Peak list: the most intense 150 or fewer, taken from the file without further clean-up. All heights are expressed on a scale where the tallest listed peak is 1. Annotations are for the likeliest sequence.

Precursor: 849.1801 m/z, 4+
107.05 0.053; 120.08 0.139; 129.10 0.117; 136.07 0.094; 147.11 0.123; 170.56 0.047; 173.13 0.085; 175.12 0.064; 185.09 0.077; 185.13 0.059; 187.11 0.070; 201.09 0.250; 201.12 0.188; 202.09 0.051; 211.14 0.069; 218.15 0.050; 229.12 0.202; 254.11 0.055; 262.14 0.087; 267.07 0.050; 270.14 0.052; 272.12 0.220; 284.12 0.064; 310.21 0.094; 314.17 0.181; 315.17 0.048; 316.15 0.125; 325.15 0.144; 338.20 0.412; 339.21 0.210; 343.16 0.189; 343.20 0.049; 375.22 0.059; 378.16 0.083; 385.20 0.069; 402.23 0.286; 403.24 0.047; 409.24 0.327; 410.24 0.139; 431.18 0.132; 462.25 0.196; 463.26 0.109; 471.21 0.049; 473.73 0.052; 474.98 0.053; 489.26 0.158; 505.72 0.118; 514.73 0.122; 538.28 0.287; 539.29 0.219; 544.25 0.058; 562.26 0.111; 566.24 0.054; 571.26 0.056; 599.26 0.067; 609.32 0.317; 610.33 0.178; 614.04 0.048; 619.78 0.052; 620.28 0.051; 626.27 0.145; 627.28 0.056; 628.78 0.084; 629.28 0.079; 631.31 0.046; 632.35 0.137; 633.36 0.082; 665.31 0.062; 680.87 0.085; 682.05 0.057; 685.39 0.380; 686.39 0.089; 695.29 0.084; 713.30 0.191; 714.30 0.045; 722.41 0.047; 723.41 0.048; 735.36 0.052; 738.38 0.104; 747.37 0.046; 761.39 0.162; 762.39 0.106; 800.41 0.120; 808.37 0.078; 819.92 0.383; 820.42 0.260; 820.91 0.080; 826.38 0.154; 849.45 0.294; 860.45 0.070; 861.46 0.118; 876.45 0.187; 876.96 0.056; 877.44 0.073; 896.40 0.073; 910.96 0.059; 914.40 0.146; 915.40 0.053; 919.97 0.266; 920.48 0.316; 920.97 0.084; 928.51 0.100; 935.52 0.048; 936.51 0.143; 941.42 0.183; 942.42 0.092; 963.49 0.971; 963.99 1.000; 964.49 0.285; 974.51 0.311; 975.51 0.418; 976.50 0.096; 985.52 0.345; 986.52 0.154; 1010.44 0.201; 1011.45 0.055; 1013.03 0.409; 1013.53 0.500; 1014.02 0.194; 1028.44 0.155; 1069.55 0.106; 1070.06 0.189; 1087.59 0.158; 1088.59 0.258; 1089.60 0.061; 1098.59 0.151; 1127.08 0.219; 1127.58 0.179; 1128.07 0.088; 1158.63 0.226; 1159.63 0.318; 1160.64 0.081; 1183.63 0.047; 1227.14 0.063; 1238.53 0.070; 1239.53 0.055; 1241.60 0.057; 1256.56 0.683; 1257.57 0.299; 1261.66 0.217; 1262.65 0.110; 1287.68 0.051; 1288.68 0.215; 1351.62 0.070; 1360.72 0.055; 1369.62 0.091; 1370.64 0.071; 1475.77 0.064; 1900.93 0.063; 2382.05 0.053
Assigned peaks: {"129.10": "y1-H2O", "136.07": "imm Y", "147.11": "y1", "185.09": "b2", "187.11": "int VS", "201.12": "y2-NH3", "218.15": "y2", "229.12": "int ID", "254.11": "b3-H2O", "272.12": "b3", "284.12": "int APD", "316.15": "int SID", "325.15": "b4-H2O", "343.16": "b4", "343.20": "y7^2", "378.16": "int YDV", "385.20": "y4-NH3", "402.23": "y4", "403.24": "y4 iso1", "431.18": "int DSLD", "489.26": "y5", "599.26": "int PDASID", "626.27": "b7", "627.28": "b7 iso1", "680.87": "y13^2", "685.39": "y7", "695.29": "b8-H2O", "713.30": "b8", "738.38": "y14^2", "800.41": "y8", "808.37": "b9-H2O", "819.92": "y15^2", "820.42": "y15^2 iso1", "826.38": "b9", "876.45": "y16^2", "876.96": "y16^2 iso1", "910.96": "y17-H2O^2", "919.97": "y17^2", "928.51": "y9", "941.42": "b10", "942.42": "b10 iso1", "963.49": "y18^2", "963.99": "y18^2 iso1", "964.49": "y18^2 iso2", "985.52": "y10", "986.52": "y10 iso1", "1010.44": "b11-H2O", "1013.03": "y19^2", "1013.53": "y19^2 iso1", "1028.44": "b11", "1069.55": "y20^2", "1070.06": "y20^2 iso1", "1098.59": "y11", "1127.08": "y21^2", "1127.58": "y21^2 iso1", "1183.63": "y22^2", "1227.14": "y23^2", "1238.53": "b13-H2O", "1239.53": "b13-H2O iso1", "1256.56": "b13", "1257.57": "b13 iso1", "1261.66": "y12", "1351.62": "b14-H2O", "1360.72": "y13", "1369.62": "b14", "1475.77": "y14", "1900.93": "b19-H2O"}
Likeliest peptide: SPSAPDASIDSLDLVSSLYDVYLGKDPVSPSAK
Probability correct: 95%
Modifications: none
Calculated mass: 3392.6875 Da
Precursor mass error: +1.1 ppm
Explained intensity: 55%
Cleavages seen: 27 of 32
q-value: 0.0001
Measured neutral mass: 3392.691 Da
Order taken from the database: S1-P2, P5-A7, P27-V28, P30-S31

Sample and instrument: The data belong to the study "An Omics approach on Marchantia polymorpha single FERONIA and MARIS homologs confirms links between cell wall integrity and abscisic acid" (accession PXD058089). The sample was sourced from Marchantia polymorpha. Sample details: run type: fraction series; material: thallus with rhizoids; pooled conditions: Tak-1, Tak-2, Mpfer-1, Mpmri-1; extract: strong cation exchange fractionation; fraction: SCX fraction 7. Cleaved with trypsin. Spectra were recorded on Q Exactive Plus using HCD fragmentation.